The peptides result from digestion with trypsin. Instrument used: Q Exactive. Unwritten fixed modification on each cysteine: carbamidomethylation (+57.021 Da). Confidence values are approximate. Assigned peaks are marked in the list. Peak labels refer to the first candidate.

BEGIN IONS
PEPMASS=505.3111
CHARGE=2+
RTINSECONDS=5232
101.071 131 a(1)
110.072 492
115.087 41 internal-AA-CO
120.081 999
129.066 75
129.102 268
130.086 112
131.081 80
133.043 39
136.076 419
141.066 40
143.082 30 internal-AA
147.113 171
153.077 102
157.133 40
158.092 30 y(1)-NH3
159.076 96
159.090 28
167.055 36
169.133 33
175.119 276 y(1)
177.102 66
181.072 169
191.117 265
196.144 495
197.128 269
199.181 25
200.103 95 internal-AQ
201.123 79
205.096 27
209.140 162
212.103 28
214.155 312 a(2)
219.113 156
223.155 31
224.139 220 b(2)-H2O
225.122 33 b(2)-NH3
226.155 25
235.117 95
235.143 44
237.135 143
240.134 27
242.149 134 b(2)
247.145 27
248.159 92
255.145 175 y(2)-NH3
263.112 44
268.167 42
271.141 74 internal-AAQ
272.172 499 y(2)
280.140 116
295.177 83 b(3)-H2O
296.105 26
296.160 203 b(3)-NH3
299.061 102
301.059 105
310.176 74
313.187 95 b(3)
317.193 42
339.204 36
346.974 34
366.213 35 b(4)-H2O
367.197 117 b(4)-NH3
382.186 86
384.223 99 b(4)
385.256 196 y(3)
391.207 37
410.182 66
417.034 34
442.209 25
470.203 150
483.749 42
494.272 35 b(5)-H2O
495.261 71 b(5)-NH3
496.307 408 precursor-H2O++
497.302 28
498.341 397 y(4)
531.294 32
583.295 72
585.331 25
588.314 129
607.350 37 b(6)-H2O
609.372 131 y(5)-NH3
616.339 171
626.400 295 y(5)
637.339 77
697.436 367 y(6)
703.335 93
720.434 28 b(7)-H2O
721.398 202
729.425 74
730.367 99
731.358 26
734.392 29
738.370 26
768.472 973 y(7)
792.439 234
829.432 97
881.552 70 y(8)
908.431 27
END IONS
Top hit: QLAAQLIPR
How sure: almost certain
Alternatives: n/a
Formula: C45H80N14O12
Calculated mass: 1008.6080 Da
Precursor error: -0.4 ppm
Explained intensity: 42%
Residues the ladder does not order: none